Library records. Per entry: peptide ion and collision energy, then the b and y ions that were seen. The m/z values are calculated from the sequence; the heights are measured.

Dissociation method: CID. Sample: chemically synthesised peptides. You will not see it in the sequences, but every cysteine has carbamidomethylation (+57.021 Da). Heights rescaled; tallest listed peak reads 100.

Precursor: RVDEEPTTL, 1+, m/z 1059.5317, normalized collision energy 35
371.204 [63] [b3+] / 431.250 [4] [y4+] / 500.246 [42] [b4+] / 629.289 [100] [b5+] / 726.342 [1] [b6+] / 827.389 [5] [b7+] / 928.437 [13] [b8+]

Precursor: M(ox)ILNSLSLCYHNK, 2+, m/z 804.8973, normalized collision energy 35
261.127 [20] [b2+] / 374.211 [40] [b3+] / 398.215 [17] [y3+] / 488.254 [13] [b4+] / 561.278 [27] [y4+] / 575.286 [17] [b5+] / 618.296 [10] [y10++] / 674.823 [50] [b11++]
688.370 [13] [b6+] / 721.309 [57] [y5+] / 731.380 [13] [y12++] / 775.402 [13] [b7+] / 834.393 [37] [y6+] / 888.486 [3] [b8+] / 921.425 [100] [y7+] / 1034.509 [37] [y8+]
1048.517 [7] [b9+] / 1121.541 [47] [y9+] / 1235.584 [73] [y10+] / 1348.639 [50] [b11+] / 1462.682 [3] [b12+]

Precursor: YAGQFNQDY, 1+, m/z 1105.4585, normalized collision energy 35
420.188 [8] [b4+] / 425.167 [6] [y3+] / 539.210 [19] [y4+] / 567.256 [21] [b5+] / 681.299 [28] [b6+] / 686.278 [28] [y5+] / 809.358 [44] [b7+] / 814.337 [6] [y6+]
871.358 [39] [y7+] / 924.385 [100] [b8+] / 942.395 [8] [y8+]

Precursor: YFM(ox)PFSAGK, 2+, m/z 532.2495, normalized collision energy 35
275.171 [1] [y3+] / 311.139 [16] [b2+] / 362.203 [4] [y4+] / 377.184 [12] [y7++] / 450.718 [9] [y8++] / 458.174 [37] [b3+] / 509.272 [1] [y5+] / 606.325 [100] [y6+]
702.296 [2] [b5+] / 753.360 [67] [y7+] / 789.328 [1] [b6+] / 860.365 [2] [b7+] / 900.428 [3] [y8+]